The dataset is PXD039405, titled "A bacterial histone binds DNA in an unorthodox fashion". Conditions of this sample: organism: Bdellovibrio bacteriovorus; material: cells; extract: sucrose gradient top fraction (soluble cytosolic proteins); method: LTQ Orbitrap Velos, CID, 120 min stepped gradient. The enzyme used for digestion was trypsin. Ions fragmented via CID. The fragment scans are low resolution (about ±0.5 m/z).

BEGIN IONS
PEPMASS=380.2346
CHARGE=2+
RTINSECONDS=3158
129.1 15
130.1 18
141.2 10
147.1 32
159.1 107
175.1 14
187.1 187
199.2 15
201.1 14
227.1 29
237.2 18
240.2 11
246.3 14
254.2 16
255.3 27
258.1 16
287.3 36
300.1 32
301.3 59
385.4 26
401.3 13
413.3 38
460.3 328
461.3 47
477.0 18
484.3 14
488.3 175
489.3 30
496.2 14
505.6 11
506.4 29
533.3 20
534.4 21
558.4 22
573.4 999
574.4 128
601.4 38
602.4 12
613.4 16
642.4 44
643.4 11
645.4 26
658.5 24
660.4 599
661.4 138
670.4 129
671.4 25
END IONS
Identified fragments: {"y1 +K": 147.1, "y4 +IAE": 460.3, "y5 +L": 573.4, "y5^2": 287.3, "y6 +S": 660.4, "b2 +VS": 187.1, "b3 +L": 300.1, "b4 +I": 413.3, "y6-H2O": 642.4, "a2": 159.1, "a4": 385.4, "y4 iso1": 461.3, "y5 iso1": 574.4, "y6 iso1": 661.4}
Candidate sequences: {"VSLIAEK": "99%"}
Modifications: none
Elemental formula: C34H62N8O11
Calculated monoisotopic mass: 758.4538 Da
Mass error: +1.1 ppm
Intensity explained: 75%
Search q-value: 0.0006
Species: Bdellovibrio bacteriovorus